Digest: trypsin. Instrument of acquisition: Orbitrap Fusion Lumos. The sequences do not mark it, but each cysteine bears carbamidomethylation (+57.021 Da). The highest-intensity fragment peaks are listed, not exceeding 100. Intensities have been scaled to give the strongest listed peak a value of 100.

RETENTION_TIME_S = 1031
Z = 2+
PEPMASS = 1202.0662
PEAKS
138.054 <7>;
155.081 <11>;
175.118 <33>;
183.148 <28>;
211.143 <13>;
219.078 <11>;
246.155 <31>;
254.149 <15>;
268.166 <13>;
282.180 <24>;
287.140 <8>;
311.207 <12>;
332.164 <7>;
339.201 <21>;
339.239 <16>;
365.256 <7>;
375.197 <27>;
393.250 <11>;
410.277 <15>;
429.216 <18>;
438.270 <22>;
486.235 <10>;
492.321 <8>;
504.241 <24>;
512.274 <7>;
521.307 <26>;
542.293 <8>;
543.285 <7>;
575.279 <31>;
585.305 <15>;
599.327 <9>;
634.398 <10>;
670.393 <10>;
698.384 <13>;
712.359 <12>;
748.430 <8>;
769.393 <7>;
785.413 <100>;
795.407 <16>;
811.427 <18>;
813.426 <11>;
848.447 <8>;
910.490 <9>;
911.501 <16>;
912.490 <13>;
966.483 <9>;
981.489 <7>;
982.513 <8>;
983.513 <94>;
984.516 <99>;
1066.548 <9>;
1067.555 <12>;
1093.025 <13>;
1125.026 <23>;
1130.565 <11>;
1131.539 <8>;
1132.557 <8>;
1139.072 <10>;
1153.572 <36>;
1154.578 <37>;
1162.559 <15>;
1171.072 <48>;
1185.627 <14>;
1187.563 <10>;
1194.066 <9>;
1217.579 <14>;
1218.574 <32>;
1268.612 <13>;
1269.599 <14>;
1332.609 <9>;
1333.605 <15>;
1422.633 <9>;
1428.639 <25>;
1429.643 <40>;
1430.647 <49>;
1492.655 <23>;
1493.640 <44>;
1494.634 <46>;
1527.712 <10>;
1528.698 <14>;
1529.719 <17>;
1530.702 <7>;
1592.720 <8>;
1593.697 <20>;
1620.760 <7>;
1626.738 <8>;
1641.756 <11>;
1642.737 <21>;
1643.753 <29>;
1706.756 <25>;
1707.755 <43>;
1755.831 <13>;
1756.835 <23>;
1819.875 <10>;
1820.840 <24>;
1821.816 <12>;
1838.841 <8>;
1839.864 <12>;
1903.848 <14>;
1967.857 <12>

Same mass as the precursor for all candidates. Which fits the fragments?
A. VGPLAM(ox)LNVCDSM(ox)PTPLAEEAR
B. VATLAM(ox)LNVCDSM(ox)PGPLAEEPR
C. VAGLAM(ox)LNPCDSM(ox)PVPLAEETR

A; VGPLAM(ox)LNVCDSM(ox)PTPLAEEAR. Looking at matched b and y ions, we get 15 for A, 3 for B and 1 for C.

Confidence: 99%
Fragment assignments: {"y7": 785.413, "y9 13C": 984.516, "y9": 983.513, "y13-CH4SO 13C2": 1430.647, "y13-CH4SO 13C": 1429.643, "y1": 175.118, "y2": 246.155, "y5": 575.279, "y3": 375.197, "b6-CH4SO": 521.307, "y13-CH4SO": 1428.639, "int. PLA": 282.180, "y4": 504.241, "y13": 1492.655, "b5": 438.270, "int. GPLA": 339.201, "int. PLAM(ox)": 429.216, "b8-NH3": 795.407, "b9": 911.501, "b6": 585.305, "a5": 410.277, "b3": 254.149, "y11": 1217.579, "y12-CH4SO": 1268.612, "int. GPL": 268.166, "b7": 698.384, "y10-CH4SO 13C": 1067.555, "y15-CH4SO": 1641.756, "a7": 670.393, "y14-CH4SO": 1527.712, "y4-H2O": 486.235, "y10-CH4SO": 1066.548, "y12": 1332.609, "y9-NH3": 966.483, "b8-CH4SO": 748.430, "int. LAM(ox)": 332.164}